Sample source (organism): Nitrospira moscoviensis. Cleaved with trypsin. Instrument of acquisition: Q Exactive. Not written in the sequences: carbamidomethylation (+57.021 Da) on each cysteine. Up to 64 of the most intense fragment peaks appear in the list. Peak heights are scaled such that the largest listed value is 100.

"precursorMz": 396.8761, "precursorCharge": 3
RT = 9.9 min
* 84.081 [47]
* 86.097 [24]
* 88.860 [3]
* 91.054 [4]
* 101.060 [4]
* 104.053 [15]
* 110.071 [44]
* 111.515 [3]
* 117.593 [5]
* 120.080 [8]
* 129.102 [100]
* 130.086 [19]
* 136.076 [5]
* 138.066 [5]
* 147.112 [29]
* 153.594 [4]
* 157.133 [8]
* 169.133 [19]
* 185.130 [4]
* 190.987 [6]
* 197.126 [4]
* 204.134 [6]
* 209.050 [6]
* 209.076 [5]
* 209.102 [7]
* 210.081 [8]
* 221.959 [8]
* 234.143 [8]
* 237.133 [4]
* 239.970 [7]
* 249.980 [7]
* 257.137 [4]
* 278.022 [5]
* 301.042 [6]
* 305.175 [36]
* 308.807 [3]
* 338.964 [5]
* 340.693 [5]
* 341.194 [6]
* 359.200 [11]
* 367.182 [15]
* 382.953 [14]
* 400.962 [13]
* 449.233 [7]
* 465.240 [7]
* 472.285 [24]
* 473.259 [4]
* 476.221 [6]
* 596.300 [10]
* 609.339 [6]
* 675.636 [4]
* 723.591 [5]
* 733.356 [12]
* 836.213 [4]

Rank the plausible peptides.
{"MKPVHFAGSSK": "confident, 99%"}

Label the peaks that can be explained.
immonium K-17 = 84.081; immonium M = 104.053; immonium H = 110.071; immonium F = 120.080; y1-18 = 129.102; y1-17 = 130.086; y1 = 147.112; y2 = 234.143; y7(2+) = 367.182; y5 = 449.233; y9(2+) = 465.240; y6 = 596.300; y7 = 733.356

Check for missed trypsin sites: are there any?
Missed sites: 0.

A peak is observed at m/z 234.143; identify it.
m/z 234.143 corresponds to y2, i.e. the last 2 residues (SK), charge 1+.